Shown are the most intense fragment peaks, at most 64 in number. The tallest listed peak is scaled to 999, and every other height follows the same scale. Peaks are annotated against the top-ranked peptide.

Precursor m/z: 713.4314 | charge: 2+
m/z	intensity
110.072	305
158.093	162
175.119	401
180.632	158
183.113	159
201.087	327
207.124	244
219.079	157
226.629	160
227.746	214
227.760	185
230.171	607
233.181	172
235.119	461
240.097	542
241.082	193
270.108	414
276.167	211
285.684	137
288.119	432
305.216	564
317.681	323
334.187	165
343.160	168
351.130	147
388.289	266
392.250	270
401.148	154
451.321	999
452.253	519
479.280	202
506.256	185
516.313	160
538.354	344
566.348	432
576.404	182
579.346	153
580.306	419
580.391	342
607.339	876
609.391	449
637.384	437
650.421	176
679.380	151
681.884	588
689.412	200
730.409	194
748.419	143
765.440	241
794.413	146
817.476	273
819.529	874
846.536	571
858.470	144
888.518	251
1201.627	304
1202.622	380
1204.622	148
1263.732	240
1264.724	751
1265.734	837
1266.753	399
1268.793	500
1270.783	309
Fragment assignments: tag ion at 305.22; b1 at 392.25; y1 at 451.32; b2 at 479.28; y2 at 538.35; a3 at 579.35; b3 at 607.34; y3 at 609.39; b5 at 817.48; y5 at 819.53; b6 at 888.52
Best hit: [TMTpro]-SSQPLASK[TMTpro] 99%
Monoisotopic mass: 1424.8484 Da
Backbone bonds with an ion: 6 of 7
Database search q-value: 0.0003
Precursor neutral mass: 1424.848 Da
Stretches of unproven order: P4-L5

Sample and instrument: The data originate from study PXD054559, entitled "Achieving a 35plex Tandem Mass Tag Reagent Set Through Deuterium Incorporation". Sample species: Homo sapiens. Sample details: material: cells. Proteins were subjected to digestion with trypsin. MS/MS fragmentation: HCD.